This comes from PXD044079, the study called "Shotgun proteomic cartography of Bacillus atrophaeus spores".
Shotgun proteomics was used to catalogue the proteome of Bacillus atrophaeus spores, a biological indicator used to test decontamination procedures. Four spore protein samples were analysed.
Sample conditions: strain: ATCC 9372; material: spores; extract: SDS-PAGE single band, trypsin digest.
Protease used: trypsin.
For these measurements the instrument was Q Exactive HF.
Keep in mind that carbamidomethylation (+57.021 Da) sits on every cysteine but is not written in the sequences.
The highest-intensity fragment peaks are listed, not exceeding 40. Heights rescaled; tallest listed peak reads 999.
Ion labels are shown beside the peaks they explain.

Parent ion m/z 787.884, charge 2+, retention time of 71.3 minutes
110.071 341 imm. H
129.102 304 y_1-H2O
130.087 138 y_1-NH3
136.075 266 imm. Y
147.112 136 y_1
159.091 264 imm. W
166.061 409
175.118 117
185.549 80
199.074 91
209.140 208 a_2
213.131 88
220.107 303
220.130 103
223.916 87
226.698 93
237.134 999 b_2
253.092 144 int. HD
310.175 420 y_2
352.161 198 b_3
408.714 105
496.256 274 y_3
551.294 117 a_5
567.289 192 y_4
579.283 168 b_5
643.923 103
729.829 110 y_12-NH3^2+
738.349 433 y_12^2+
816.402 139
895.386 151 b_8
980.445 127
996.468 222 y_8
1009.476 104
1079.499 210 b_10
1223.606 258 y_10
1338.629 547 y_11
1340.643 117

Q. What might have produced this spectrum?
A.
#1 VHDNLDSNIAWYK [very strong]